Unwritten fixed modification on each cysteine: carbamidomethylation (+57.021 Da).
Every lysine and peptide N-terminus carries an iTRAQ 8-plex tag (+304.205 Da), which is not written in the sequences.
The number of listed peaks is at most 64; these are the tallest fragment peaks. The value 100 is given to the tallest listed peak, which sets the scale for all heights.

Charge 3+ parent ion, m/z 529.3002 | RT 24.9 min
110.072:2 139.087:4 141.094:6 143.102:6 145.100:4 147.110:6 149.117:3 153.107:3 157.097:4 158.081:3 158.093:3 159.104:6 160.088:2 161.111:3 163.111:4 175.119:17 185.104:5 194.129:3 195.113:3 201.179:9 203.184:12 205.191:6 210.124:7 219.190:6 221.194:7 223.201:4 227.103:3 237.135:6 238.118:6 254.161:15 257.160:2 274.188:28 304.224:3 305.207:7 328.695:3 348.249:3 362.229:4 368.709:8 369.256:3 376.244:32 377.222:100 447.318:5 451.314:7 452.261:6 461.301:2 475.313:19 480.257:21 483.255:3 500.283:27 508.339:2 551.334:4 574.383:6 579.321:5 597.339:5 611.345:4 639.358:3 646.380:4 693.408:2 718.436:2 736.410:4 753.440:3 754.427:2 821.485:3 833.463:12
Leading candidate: AVVSGDPRPEVR
ID confidence: very strong, 99%
PTMs: only the fixed ones
Chemical formula: C61[13C]7H116N21[15N]O21
Mass error: -6.5 ppm
Cleavages seen: 9 of 11
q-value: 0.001
Peak assignments: 158.093: y(1)-NH3+; 175.119: y(1)+; 227.103: PE internal; 254.161: PR internal; 257.160: y(2)-NH3+; 274.188: y(2)+; 328.695: y(5)++; 348.249: a(1)+; 368.709: y(6)-NH3++; 376.244: b(1)+; 377.222: y(6)++; 447.318: a(2)+; 475.313: b(2)+; 480.257: PRPE internal; 483.255: y(4)-NH3+; 500.283: y(4)+; 574.383: b(3)+; 579.321: PRPEV internal; 639.358: y(5)-NH3+; 718.436: b(5)+; 736.410: y(6)-NH3+; 753.440: y(6)+; 833.463: b(6)+

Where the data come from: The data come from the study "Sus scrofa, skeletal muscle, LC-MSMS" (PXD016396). Sample organism: Sus scrofa domesticus. Muscle lysed in SDS/urea buffer with PMSF, reduced with TCEP, alkylated with iodoacetamide, trypsin digested, iTRAQ 8-plex labelled, pooled and fractionated; nano-LC-MS/MS on an Orbitrap instrument. Experimental condition: run type: fraction series; strain: Duroc x Landrace x Large White crossbred; material: longissimus dorsi skeletal muscle; multiplexed diets: control (1.31% lysine), lysine deficiency (0.83% lysine), lysine rescue, pooled reference; fraction: 12. The protease here was trypsin. Run on Orbitrap Fusion, fragmented with HCD.